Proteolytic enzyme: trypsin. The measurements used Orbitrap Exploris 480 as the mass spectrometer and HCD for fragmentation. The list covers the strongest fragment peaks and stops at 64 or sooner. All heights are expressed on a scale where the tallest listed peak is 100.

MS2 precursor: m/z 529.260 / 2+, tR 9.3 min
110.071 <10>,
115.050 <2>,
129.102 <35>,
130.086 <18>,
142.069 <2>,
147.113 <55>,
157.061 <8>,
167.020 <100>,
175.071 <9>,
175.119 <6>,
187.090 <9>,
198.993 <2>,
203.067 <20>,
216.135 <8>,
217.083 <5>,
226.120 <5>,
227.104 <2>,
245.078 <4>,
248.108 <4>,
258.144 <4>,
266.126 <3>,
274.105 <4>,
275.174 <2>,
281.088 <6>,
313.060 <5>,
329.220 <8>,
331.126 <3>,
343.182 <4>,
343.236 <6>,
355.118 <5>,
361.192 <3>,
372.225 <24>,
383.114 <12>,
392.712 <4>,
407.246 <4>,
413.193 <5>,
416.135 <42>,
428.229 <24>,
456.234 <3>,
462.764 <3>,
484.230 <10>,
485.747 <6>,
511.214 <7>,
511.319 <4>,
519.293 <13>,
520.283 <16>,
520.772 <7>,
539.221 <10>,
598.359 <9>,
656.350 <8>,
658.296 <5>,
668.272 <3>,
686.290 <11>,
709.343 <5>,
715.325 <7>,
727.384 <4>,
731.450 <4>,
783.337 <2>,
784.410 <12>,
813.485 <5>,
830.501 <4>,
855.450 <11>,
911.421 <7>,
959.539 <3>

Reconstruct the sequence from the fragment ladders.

The precursor is at m/z 529.260, its charge is 2+, and its neutral mass is 1056.505 Da.

The y series is read from the C-terminus and starts from water plus a proton (19.018):
y1 147.113: +128.095 = K
y2 275.174: +128.061 = Q
y3 372.225: +97.051 = P
y4 519.293: +147.068 = F
y5 656.350: +137.057 = H
y6 727.384: +71.034 = A
y7 784.410: +57.026 = G
y8 855.450: +71.040 = A
From the last y ion to the intact peptide (MH+): 202.06 = a gap that fits A + M, or C + V, or D + S (order open)

The b ions, taken from the N-terminus, build up from a proton (1.007):
b2 203.067: +202.060 = a gap that fits A + M, or C + V, or D + S (order open)
b3 274.105: +71.038 = A
b4 331.126: +57.021 = G
b6 539.221: +208.095 = a gap that fits A + H (order open)
b7 686.290: +147.069 = F
b8 783.337: +97.047 = P
How far from the last b ion to MH+ minus water? 256.17 = a gap that fits K + Q (order open)

Partial sequence: <gap 202.060>AGAHFPQK.

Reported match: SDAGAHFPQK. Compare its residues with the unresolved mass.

- SD: calculated 202.059, observed 202.060
The peptide's calculated mass is 1056.499 Da.

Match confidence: 99%
Interpreted peaks:
147.113 y1
275.174 y2
372.225 y3
519.293 y4
656.350 y5
727.384 y6
784.410 y7
392.712 y7^2
855.450 y8
428.229 y8^2
485.747 y9^2
203.067 b2
274.105 b3
331.126 b4
539.221 b6
686.290 b7
783.337 b8
129.102 y1-H2O
130.086 y1-NH3
258.144 y2-NH3
668.272 b7-H2O
175.071 a2
658.296 a7
266.126 int. GAH
413.193 int. GAHF
110.071 immonium H